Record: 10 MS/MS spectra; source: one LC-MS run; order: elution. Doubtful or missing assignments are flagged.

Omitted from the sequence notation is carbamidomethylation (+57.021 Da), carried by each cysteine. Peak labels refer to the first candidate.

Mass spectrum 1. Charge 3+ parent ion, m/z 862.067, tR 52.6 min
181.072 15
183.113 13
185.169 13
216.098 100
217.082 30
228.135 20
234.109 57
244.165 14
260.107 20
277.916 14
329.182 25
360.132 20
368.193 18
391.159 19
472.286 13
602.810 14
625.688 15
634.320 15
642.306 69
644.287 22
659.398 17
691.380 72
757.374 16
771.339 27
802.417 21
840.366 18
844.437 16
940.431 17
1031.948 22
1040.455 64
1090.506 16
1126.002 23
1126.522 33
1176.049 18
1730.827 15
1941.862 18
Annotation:
m/z 234.109: y2 +QS
m/z 1941.862: y19
m/z 329.182: b3 +KAE
m/z 642.306: b6 +PSE
m/z 1040.455: b10
m/z 1126.002: b22 2+
m/z 216.098: y2-H2O
m/z 217.082: y2-NH3
m/z 757.374: y8-NH3
m/z 183.113: b2-NH3
m/z 1031.948: b20-H2O 2+
m/z 228.135: int(VQ)
Match: KAEPSEPADDKQDEPN[Deamidated]GAAEVAVQS via the M+1 peak (confidence 40%) / KAEPSEPADDKQDEPNGAAEVAVQS via the M+2 peak (confidence 35%) / KAEPSEPADDKQ[Deamidated]DEPNGAAEVAVQS via the M+1 peak (confidence 15%)
A deamidated peptide is hard to tell from a heavier isotope of the unmodified one.
Protein: Uncharacterized protein (NEMVEDRAFT_v1g248322, A7T099); Organism: Nematostella vectensis

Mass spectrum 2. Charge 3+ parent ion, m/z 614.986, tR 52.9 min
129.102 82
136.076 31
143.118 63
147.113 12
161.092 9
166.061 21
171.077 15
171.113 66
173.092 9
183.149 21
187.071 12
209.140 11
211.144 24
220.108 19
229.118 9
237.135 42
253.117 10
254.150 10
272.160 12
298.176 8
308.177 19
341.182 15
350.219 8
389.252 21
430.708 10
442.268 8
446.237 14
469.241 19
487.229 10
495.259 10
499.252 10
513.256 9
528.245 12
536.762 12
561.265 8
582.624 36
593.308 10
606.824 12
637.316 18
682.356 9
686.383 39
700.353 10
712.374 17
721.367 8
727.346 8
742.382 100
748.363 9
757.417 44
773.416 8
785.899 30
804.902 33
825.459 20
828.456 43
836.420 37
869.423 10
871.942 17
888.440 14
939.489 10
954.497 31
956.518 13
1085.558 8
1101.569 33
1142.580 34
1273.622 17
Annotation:
m/z 147.113: y1 +K
m/z 389.252: y4 +GGK
m/z 308.177: y6 2+ +PE
m/z 686.383: y7 +A
m/z 757.417: y8 +A
m/z 828.456: y9 +A
m/z 956.518: y10 +Q
m/z 1085.558: y11 +E
m/z 1142.580: y12 +G
m/z 1273.622: y13 +M
m/z 637.316: y13 2+
m/z 742.382: y15 2+ +PL
m/z 785.899: y16 2+ +S
m/z 836.420: y17 2+ +T
m/z 871.942: y18 2+ +A
m/z 171.113: b2 +VA
m/z 272.160: b3 +T
m/z 129.102: y1-H2O
m/z 939.489: y10-NH3
m/z 254.150: b3-H2O
m/z 341.182: b4-H2O
m/z 682.356: b7-H2O
m/z 143.118: a2
m/z 173.092: int(AT)
m/z 183.149: int(PL-CO)
m/z 187.071: int(GE)
m/z 211.144: int(PL)
m/z 298.176: int(SPL)
m/z 469.241: int(PEGGK)
m/z 528.245: int(PLMGE)
Match: VATSPLMGEQAAAPEGGKK via the M+1 peak (confidence 99%)
Chemical formula: C78H132N22O27S; Bond coverage: 14 of 18; Protein: Sodium/potassium-transporting ATPase subunit alpha (NEMVEDRAFT_v1g186331, A7S6M1); Organism: Nematostella vectensis

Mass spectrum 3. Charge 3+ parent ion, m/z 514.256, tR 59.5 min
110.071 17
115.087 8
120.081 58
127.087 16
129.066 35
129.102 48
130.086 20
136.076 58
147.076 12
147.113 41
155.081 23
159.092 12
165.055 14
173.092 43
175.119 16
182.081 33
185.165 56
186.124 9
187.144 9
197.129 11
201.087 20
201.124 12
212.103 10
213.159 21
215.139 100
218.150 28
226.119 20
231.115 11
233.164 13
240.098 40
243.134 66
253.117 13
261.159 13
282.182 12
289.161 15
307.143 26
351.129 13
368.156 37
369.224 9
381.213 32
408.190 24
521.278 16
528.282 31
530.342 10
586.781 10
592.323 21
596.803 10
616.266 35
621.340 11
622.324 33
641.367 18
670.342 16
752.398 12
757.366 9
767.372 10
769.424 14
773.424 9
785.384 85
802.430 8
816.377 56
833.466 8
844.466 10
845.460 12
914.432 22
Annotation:
m/z 147.113: y1 +K
m/z 592.323: y5
m/z 833.466: y7 +QI
m/z 596.803: y10 2+ +TEE
m/z 670.342: y11 2+ +F
m/z 201.087: b2 +AE
m/z 129.102: y1-H2O
m/z 130.086: y1-NH3
m/z 173.092: a2
m/z 120.081: immonium F
Match: AEFTEEQISAMRK via the M+1 peak (confidence 80%)

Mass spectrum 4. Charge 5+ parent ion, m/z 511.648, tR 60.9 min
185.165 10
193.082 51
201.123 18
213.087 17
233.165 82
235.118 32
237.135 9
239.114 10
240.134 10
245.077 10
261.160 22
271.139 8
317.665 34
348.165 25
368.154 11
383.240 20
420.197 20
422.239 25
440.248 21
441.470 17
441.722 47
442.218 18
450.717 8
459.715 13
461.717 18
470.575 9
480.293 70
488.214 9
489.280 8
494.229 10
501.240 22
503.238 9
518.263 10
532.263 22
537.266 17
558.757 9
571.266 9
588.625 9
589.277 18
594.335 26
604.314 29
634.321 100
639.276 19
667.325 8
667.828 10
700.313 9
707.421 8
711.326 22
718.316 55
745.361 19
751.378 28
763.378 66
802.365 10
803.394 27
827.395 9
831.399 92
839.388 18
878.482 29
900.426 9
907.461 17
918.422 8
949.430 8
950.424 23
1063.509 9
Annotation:
m/z 422.239: y3 +FQK
m/z 537.266: y4 +D
m/z 634.321: y5 +P
m/z 317.665: y5 2+
m/z 900.426: y7 +HE
m/z 450.717: y7 2+
m/z 501.240: y8 2+ +T
m/z 558.757: y9 2+ +D
m/z 201.123: b2 +SL
m/z 839.388: b7
m/z 420.197: b7 2+
m/z 442.218: b11 3+
m/z 518.263: b13 3+ +ID
m/z 827.395: b14 2+ +T
m/z 711.326: b18 3+
m/z 745.361: y6-H2O
m/z 440.248: b4-H2O
m/z 368.154: int(THE)
m/z 488.214: int(PDFQ)
Match: SLKEHEDIKDEIDTHEPDFQK via the M+1 peak (confidence 90%)
Chemical formula: C110H169N29O41; Bond coverage: 9 of 20; Protein: Spectrin beta chain (NEMVEDRAFT_v1g165235, A7S1C0); Organism: Nematostella vectensis

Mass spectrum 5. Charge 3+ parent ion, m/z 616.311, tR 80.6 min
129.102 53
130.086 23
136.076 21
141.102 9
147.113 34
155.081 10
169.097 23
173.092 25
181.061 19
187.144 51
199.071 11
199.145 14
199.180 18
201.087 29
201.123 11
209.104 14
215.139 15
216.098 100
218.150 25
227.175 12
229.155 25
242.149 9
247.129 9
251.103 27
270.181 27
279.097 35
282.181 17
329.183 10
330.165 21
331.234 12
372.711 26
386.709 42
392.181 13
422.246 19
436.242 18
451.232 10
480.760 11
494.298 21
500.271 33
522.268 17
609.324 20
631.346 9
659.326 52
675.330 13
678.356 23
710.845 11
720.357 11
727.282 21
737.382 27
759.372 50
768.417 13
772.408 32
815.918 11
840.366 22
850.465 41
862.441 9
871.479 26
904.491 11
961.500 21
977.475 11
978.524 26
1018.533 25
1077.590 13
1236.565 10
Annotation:
m/z 147.113: y1 +K
m/z 862.441: y7
m/z 977.475: y8 +D
m/z 1236.565: y10 +CV
m/z 675.330: y11 2+ +L
m/z 710.845: y12 2+ +A
m/z 759.372: y13 2+ +P
m/z 815.918: y14 2+ +L
m/z 216.098: b2 +SQ
m/z 329.183: b3 +L
m/z 129.102: y1-H2O
m/z 130.086: y1-NH3
m/z 199.071: b2-NH3
m/z 282.181: int(LPA)
m/z 136.076: immonium Y
Match: SQLPALCVDHYTNSLK via the M+1 peak (confidence 99%)
Chemical formula: C80H128N22O26S; Bond coverage: 8 of 15; Protein: CS domain-containing protein (NEMVEDRAFT_v1g245344, A7SHP9); Organism: Nematostella vectensis

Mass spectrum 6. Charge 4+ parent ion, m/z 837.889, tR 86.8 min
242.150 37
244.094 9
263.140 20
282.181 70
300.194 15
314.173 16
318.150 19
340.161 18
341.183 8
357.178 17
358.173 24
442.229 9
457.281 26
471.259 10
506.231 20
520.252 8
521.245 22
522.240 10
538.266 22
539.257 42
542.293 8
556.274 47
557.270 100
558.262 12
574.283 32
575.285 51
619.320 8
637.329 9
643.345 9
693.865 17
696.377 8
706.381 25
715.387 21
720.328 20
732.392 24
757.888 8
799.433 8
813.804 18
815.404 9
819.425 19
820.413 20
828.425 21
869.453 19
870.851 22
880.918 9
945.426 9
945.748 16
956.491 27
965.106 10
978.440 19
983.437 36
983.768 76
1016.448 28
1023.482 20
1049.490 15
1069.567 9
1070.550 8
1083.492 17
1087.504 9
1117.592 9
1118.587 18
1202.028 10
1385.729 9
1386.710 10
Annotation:
m/z 457.281: y4
m/z 732.392: y7 +SST
m/z 869.453: y8 +H
m/z 956.491: y9 +S
m/z 1069.567: y10 +L
m/z 1385.729: y14
m/z 757.888: y15 2+ +E
m/z 815.404: y16 2+ +D
m/z 880.918: y17 2+ +M
m/z 945.426: y25 3+
m/z 983.437: y27 3+ +GG
m/z 1016.448: y28 3+ +V
m/z 1049.490: y29 3+ +V
m/z 300.194: b3 +VTV
m/z 314.173: y6-H2O 2+
m/z 282.181: b3-H2O
m/z 983.768: y27 3+ 13C
Match: VTVVGGPQAHCWYMMDETGSALSHSSTPNVK via the M+2 peak (confidence 90%)
Chemical formula: C143H220N40O47S3; Bond coverage: 13 of 30; Protein: CS domain-containing protein (NEMVEDRAFT_v1g245344, A7SHP9); Organism: Nematostella vectensis

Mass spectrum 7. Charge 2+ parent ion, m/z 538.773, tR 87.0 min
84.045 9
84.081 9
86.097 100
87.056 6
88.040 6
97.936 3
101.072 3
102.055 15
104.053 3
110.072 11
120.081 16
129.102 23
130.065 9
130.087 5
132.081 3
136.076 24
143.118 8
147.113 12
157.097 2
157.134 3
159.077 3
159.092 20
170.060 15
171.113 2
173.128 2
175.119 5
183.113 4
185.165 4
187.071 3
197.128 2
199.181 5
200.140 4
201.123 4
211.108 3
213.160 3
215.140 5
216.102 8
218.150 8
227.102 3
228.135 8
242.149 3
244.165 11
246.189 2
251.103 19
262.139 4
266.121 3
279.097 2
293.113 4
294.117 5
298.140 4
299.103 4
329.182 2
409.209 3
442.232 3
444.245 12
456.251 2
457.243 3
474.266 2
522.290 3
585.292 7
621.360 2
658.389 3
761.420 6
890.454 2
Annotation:
m/z 147.113: y1 +K
m/z 218.150: y2 +A
m/z 444.245: y4 +PE
m/z 761.420: y7 +GFL
m/z 890.454: y8 +E
m/z 129.102: y1-H2O
m/z 130.087: y1-NH3
m/z 200.140: y2-H2O
m/z 201.123: y2-NH3
m/z 329.182: y3-H2O
m/z 298.140: int(PEA)
m/z 84.045: immonium E-H2O
m/z 84.081: immonium K-NH3
m/z 86.097: immonium L/I
m/z 102.055: immonium E
m/z 120.081: immonium F
m/z 159.092: immonium W
Match: WEGFLPEAK (confidence 85%)
Chemical formula: C52H73N11O14; Bond coverage: 5 of 8; Protein: Sorting nexin-2 (NEMVEDRAFT_v1g134716, A7SW17); Organism: Nematostella vectensis

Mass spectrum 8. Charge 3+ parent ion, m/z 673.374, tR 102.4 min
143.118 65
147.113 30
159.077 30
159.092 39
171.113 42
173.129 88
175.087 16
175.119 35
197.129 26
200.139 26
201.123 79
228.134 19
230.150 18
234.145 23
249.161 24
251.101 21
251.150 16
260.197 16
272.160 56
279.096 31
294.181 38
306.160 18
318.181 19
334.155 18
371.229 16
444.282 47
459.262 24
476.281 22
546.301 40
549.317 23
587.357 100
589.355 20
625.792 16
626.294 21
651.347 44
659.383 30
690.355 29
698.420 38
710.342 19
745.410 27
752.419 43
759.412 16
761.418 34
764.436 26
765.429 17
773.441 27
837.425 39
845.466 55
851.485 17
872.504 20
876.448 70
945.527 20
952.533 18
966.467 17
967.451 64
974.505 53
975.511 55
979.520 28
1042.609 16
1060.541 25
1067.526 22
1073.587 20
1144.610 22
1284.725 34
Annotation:
m/z 147.113: y1 +K
m/z 294.181: y2 +F
m/z 197.129: y3 2+ +V
m/z 587.357: y5 +PP
m/z 761.418: y7 +SS
m/z 876.448: y8 +D
m/z 975.511: y9 +V
m/z 1284.725: y12 +PVI
m/z 171.113: b2 +AV
m/z 318.181: b3 +F
m/z 1042.609: b9
m/z 143.118: a2
m/z 159.092: immonium W
Match: AVFWTKPVIVDSSPPVFK via the M+1 peak (confidence 90%)
Chemical formula: C99H149N21O24; Bond coverage: 10 of 17; Protein: Fibronectin type-III domain-containing protein (NEMVEDRAFT_v1g242265, A7S1W3); Organism: Nematostella vectensis

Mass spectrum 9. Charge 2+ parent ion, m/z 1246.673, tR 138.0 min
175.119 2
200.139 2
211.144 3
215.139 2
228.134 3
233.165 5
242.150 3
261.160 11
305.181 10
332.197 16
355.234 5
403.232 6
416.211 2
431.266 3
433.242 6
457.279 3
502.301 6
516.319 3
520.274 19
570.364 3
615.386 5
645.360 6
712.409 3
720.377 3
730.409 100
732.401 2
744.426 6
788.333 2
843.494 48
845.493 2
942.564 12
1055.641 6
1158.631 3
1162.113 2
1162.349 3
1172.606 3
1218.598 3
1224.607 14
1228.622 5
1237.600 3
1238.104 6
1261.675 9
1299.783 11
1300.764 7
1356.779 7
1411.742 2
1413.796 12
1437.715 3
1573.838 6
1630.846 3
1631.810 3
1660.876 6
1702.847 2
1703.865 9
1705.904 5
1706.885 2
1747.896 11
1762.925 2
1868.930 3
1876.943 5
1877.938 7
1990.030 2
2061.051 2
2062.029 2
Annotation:
m/z 305.181: y3 +TGK
m/z 433.242: y4 +Q
m/z 520.274: y5 +S
m/z 730.409: y7 +PL
m/z 843.494: y8 +L
m/z 942.564: y9 +V
m/z 1055.641: y10 +L
m/z 1299.783: y12 +PF
m/z 1356.779: y13 +G
m/z 1413.796: y14 +G
m/z 1573.838: y15 +C
m/z 1660.876: y16 +S
m/z 1747.896: y17 +S
m/z 1876.943: y18 +E
m/z 1990.030: y19 +L
m/z 2061.051: y20 +A
m/z 261.160: b2 +FL
m/z 332.197: b3 +A
m/z 431.266: b4 +V
m/z 502.301: b5 +A
m/z 615.386: b6 +L
m/z 744.426: b7 +E
m/z 416.211: y4-NH3
m/z 712.409: y7-H2O
m/z 1630.846: b16-H2O
m/z 233.165: a2
m/z 211.144: int(LP)
m/z 242.150: int(AVA)
m/z 355.234: int(LAVA)
m/z 457.279: int(PFLV)
m/z 570.364: int(PFLVL)
m/z 1877.938: y18 13C
Match: FLAVALESSCGGPFLVLPLSQTGK via the M+1 peak (confidence 99%)
Chemical formula: C114H183N27O33S; Bond coverage: 18 of 23; Protein: Coronin (NEMVEDRAFT_v1g206544, A7S473); Organism: Nematostella vectensis

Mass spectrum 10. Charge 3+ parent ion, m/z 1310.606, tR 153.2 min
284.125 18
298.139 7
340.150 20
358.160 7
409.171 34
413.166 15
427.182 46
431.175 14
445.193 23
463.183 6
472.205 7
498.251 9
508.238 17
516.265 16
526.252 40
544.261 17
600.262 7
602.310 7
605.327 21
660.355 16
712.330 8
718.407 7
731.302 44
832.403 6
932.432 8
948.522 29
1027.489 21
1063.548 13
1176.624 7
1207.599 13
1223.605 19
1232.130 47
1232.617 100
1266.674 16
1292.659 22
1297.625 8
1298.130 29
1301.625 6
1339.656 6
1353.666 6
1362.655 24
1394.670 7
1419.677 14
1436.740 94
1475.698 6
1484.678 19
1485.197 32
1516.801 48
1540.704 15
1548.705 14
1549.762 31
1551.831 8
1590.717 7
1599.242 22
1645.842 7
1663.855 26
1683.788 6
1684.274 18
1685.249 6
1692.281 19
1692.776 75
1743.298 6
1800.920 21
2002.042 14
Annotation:
m/z 605.327: y5
m/z 718.407: y6 +I
m/z 948.522: y8 +MV
m/z 1063.548: y9 +D
m/z 1176.624: y10 +L
m/z 1436.740: y12 +PY
m/z 1663.855: y14 +NL
m/z 1800.920: y15 +H
m/z 1232.130: y21 2+
m/z 1297.625: y22 2+ +M
m/z 1419.677: y24 2+ +DE
m/z 1548.705: y26 2+ +EE
m/z 1599.242: y27 2+ +T
m/z 1692.281: y28 2+ +W
m/z 358.160: b3 +EID
m/z 445.193: b4 +S
m/z 544.261: b5 +V
m/z 1645.842: y14-H2O
m/z 1223.605: y21-NH3 2+
m/z 1353.666: y23-NH3 2+
m/z 1475.698: y25-NH3 2+
m/z 1590.717: y27-NH3 2+
m/z 1683.788: y28-NH3 2+
m/z 340.150: b3-H2O
m/z 427.182: b4-H2O
m/z 526.252: b5-H2O
m/z 712.330: b6-H2O
m/z 516.265: a5
m/z 463.183: int(PSYD)
m/z 1298.130: y22 2+ 13C
m/z 1692.776: y28 2+ 13C
Match: EIDSVWTEEDEMPSYDTVHNLPYLDMVISETLR via the M+3 peak (confidence 99%)
Chemical formula: C172H260N40O61S2; Bond coverage: 16 of 32; Protein: Cytochrome P450 (NEMVEDRAFT_v1g233531, A7SRX8); Organism: Nematostella vectensis

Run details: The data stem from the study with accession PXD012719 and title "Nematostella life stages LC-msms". The sample was sourced from Nematostella vectensis. The digestion used trypsin. MS/MS on Q Exactive, fragmentation by HCD.